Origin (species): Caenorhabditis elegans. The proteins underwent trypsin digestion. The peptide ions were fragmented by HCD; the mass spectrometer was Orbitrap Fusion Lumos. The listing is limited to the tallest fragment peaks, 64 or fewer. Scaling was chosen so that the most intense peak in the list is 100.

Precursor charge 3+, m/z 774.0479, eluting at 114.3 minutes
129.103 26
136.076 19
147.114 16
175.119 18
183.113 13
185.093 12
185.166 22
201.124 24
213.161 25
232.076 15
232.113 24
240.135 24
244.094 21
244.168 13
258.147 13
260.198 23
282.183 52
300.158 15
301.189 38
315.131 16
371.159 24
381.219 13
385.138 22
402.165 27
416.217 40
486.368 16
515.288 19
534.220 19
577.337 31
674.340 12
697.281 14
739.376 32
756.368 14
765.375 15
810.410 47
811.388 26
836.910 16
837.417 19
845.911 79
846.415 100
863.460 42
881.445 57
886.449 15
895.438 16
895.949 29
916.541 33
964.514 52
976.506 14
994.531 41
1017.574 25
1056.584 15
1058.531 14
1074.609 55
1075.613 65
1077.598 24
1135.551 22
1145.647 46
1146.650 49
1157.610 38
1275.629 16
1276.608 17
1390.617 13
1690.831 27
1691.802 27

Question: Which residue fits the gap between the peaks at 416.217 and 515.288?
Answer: The match is valine (V): gap 99.071, residue mass 99.068.

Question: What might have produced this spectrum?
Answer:
1. LSVAC(cam)VPSGEYYLAASHVN(deam)GPK | 99%

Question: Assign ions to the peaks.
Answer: 129.103: y1-H2O, 136.076: Imm-Y, 147.114: y1, 183.113: b2-H2O, 201.124: b2, 244.168: y2, 258.147: y5 2+, 282.183: b3-H2O, 301.189: y3, 371.159: int(PSGE), 416.217: y4, 515.288: y5, 534.220: int(PSGEY), 739.376: y7, 810.410: y8, 836.910: y16-H2O 2+, 837.417: y16-H2O 2+ M+1, 845.911: y16 2+, 846.415: y16 2+ M+1, 881.445: y9, 886.449: y17-H2O 2+, 895.438: y17 2+, 976.506: y10-H2O, 994.531: y10, 1157.610: y11, 1690.831: y16